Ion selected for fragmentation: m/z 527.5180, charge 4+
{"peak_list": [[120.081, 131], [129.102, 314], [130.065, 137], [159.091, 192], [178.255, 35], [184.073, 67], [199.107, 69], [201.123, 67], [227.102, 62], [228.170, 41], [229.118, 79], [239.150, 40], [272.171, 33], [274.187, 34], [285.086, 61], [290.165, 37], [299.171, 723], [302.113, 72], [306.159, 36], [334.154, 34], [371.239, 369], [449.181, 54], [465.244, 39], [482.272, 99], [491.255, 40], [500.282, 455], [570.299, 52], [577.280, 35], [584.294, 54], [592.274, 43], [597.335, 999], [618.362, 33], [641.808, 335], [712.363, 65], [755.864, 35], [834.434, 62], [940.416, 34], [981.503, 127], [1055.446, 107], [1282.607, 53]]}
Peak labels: y2 = 272.171, y3 = 371.239, y4 = 500.282, y5 = 597.335, y5^2 = 299.171, y6 = 712.363, b2 = 228.170, b5 = 618.362, b7 = 834.434, b8 = 981.503, b8^2 = 491.255, b9^2 = 584.294, b10 = 1282.607, b10^2 = 641.808, b12^2 = 755.864, y4-H2O = 482.272, y5-H2O^2 = 290.165, int PE-CO = 199.107, int DL-CO = 201.123, int PE = 227.102, int DL = 229.118, int WD = 302.113, int FW-CO = 306.159, int FW = 334.154, int FWD = 449.181, immonium F = 120.081, immonium W = 159.091
Possible sequences: {"VKDKFSEFWDLDPEVRP": "98%"}
Modified residues: none
Formula: C98H143N23O29
Monoisotopic mass: 2106.0422 Da
Mass error: +0.3 ppm
Matched intensity: 81%
Backbone bonds with an ion: 11 of 16
From protein: Apolipoprotein C-III (APOC3, P02656)
Position in protein: 77-93
Order not shown by the fragments: V1-K2, D3-F5, S6-E7, R16-P17

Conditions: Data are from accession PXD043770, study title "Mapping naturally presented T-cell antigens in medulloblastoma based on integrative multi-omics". Source organism: Homo sapiens. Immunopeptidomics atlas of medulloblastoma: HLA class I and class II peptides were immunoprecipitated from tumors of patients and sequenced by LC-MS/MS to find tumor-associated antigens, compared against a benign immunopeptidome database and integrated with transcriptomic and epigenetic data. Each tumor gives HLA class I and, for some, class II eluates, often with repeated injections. Sample details: material: brain tumor tissue; clinical group: medulloblastoma; extract: HLA class II immunoprecipitation (Tü39 and L243). Sample preparation did not include digestion with a protease. The fragmentation method was HCD, and the measurements were made on Orbitrap Fusion Lumos.